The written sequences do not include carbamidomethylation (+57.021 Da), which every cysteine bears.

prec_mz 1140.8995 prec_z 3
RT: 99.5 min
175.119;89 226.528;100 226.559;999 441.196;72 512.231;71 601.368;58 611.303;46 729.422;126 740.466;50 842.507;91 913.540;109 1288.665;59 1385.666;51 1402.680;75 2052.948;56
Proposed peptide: VMENILQAYPDIDAVFAQNDEMALGAIEAIR
Confidence: low, 60%
Precursor neutral mass: 3419.677 Da
Explained peaks: 729.422 y7; 913.540 y9; 842.507 y8; 175.119 y1; 1402.680 y13; 441.196 internal-PDID; 512.231 internal-PDIDA; 1288.665 y12; 601.368 y5; 1385.666 y13-NH3; 611.303 internal-PDIDAV

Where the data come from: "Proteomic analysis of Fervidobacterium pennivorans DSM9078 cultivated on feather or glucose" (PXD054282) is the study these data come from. The sample was obtained from Fervidobacterium pennivorans DSM 9078. Recorded for this sample: strain: DSM 9078; genome: CP003260. The proteins were cleaved with trypsin. The spectra were recorded on Orbitrap Exploris 480.